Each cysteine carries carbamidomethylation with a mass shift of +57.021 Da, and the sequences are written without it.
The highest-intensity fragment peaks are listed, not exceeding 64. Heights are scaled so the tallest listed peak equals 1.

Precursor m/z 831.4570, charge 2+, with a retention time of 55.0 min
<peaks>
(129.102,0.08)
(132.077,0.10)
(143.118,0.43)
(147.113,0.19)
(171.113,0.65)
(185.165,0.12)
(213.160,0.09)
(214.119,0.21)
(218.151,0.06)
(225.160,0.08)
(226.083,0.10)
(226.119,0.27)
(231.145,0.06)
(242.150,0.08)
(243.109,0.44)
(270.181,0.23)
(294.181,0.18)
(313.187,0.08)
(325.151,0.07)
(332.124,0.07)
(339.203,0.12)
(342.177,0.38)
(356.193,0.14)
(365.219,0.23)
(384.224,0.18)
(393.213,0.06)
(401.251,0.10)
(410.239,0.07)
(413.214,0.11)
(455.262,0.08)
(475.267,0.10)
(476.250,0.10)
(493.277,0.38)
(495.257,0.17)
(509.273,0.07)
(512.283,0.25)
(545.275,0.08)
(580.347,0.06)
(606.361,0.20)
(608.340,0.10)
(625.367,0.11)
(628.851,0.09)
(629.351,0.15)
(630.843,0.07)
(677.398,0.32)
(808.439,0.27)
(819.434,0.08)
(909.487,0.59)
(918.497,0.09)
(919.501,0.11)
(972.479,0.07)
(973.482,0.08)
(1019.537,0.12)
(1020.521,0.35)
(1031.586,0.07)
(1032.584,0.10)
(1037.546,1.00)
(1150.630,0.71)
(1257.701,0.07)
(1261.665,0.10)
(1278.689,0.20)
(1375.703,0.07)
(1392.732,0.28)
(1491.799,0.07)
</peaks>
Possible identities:
1. AVVNQIQTMAIQAFK 0.99
Molecular formula: C74H124N20O21S
Explained intensity: 78%
Bonds covered: 13 of 14
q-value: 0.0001
Protein: D-alanine--D-alanine ligase (ddl, P73632)
Taxon: Synechocystis sp.
Marked peaks: 129.102 [y1-H2O]; 143.118 [a2]; 147.113 [y1]; 171.113 [b2]; 214.119 [VN internal]; 242.150 [QI internal]; 243.109 [NQ internal]; 270.181 [b3]; 294.181 [y2]; 313.187 [VVN internal]; 342.177 [VNQ internal]; 356.193 [NQI internal]; 365.219 [y3]; 384.224 [b4]; 455.262 [VNQI internal]; 475.267 [y4-H2O]; 476.250 [y4-NH3]; 493.277 [y4]; 495.257 [b5-NH3]; 512.283 [b5]; 606.361 [y5]; 608.340 [b6-NH3]; 625.367 [b6]; 630.843 [y11-H2O 2+]; 677.398 [y6]; 808.439 [y7]; 909.487 [y8]; 1019.537 [y9-H2O]; 1020.521 [y9-NH3]; 1037.546 [y9]; 1150.630 [y10]; 1261.665 [y11-NH3]; 1278.689 [y11]; 1375.703 [y12-NH3]; 1392.732 [y12]; 1491.799 [y13]

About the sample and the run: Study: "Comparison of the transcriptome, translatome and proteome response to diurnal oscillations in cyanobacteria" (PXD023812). Sample organism: Synechocystis sp. PCC 6803 substr. GT-I. Sample details: strain: PCC 6803 substrain GT-I; material: cells; medium: BG-11; setting: turbidostat photobioreactor, artificial day-night light regime, 7% CO2. Proteins were digested with trypsin. MS/MS on Q Exactive HF, fragmentation by HCD.